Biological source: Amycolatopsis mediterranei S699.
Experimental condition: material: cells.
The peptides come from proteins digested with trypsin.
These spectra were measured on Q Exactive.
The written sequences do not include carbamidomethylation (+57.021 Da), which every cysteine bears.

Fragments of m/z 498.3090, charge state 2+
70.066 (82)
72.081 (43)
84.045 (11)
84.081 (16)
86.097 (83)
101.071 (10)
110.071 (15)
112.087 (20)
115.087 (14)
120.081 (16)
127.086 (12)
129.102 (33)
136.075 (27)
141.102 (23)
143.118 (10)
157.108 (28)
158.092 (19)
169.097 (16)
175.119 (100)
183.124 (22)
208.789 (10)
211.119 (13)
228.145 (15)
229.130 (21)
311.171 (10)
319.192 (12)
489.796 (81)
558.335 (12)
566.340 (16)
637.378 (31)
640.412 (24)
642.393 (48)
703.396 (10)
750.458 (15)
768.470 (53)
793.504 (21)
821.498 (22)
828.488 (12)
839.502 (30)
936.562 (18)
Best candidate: RAPLQALAR
Confidence: 99%
PTMs: none; Error: -0.2 ppm; Matched intensity: 68%; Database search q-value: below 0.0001; Species: Amycolatopsis mediterranei; Measured neutral mass: 994.603 Da; Residues whose order the peaks leave open: P3-L4
Peak annotations: 70.066 -> imm. P | 84.045 -> imm. Q-NH3 | 86.097 -> imm. L/I | 101.071 -> imm. Q | 112.087 -> imm. R-NH3 | 141.102 -> int(AP-CO) | 157.108 -> y(1)-H2O | 158.092 -> y(1)-NH3 | 169.097 -> int(AP) | 175.119 -> y(1) | 211.119 -> b(2)-NH3 | 228.145 -> b(2) | 229.130 -> y(2)-NH3 | 319.192 -> b(6)²⁺ | 489.796 -> precursor-NH3²⁺ | 558.335 -> y(5) | 566.340 -> b(5) | 637.378 -> b(6) | 750.458 -> b(7) | 768.470 -> y(7) | 793.504 -> a(8) | 821.498 -> b(8) | 839.502 -> y(8)